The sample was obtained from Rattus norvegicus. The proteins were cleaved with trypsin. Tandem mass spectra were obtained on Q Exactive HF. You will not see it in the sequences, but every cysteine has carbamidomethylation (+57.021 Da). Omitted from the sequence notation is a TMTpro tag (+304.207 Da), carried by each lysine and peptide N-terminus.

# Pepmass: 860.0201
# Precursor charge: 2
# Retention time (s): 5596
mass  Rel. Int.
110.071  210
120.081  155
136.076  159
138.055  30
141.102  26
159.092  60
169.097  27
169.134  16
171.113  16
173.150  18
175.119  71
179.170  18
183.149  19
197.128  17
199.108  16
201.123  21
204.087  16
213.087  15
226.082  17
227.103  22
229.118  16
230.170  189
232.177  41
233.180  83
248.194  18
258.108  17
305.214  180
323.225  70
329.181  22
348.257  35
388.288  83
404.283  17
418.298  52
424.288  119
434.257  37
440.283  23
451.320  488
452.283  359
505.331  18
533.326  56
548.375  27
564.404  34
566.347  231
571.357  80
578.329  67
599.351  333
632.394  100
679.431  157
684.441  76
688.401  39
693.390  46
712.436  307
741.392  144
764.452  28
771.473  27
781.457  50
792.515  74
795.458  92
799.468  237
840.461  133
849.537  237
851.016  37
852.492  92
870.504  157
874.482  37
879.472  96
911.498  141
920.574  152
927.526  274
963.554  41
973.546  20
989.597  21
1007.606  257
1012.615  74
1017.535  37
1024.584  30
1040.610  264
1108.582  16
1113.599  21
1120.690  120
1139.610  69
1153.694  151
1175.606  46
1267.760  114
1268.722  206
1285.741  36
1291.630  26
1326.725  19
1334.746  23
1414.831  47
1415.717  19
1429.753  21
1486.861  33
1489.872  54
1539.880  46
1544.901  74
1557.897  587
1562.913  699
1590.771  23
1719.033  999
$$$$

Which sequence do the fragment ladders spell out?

Precursor: m/z 860.0201; charge: 2+; neutral mass: 1718.026 Da.

Starting from water plus a proton (19.018), the y series reads from the C-terminus:
y1 451.320: +432.302 = K(+304.21)
y2 566.347: +115.027 = D
y3 679.431: +113.084 = L/I
y4 792.515: +113.084 = L/I
y5 849.537: +57.022 = G
y6 920.574: +71.037 = A
y7 1007.606: +87.032 = S
y8 1120.690: +113.084 = L/I
y9 1267.760: +147.070 = F
Difference between MH+ and the last y ion: 451.27 = F with the terminal +304.21

b series read N-terminus first; origin at a proton (1.007):
b1 452.283: +451.276 = F with the terminal +304.21
b2 599.351: +147.068 = F
b3 712.436: +113.085 = L/I
b4 799.468: +87.032 = S
b5 870.504: +71.036 = A
b6 927.526: +57.022 = G
b7 1040.610: +113.084 = L/I
b8 1153.694: +113.084 = L/I
b9 1268.722: +115.028 = D
From the last b ion up to MH+ less water: 432.30 = K(+304.21)

Spectrum assigned to FFLSAGLIDK (calc. 1718.026 Da). Telling L from I takes more than these masses.

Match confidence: confident
Peaks accounted for: 1719.033 p | 451.320 y1 | 452.283 b1 | 599.351 b2 | 712.436 b3 | 927.526 b6 | 1040.610 b7 | 1007.606 y7 | 799.468 b4 | 849.537 y5 | 566.347 y2 | 1268.722 b9 | 305.214 whole tag | 870.504 b5 | 679.431 y3 | 120.081 immonium F | 920.574 y6 | 1153.694 b8 | 1120.690 y8 | 424.288 a1 | 1267.760 y9 | 852.492 b5-H2O | 571.357 a2 | 684.441 a3 | 1012.615 a7 | 792.515 y4 | 781.457 b4-H2O | 851.016 p-H2O++ | 771.473 a4 | 329.181 internal-LSAG | 989.597 y7-H2O | 201.123 internal-LS | 229.118 internal-ID | 171.113 internal-GL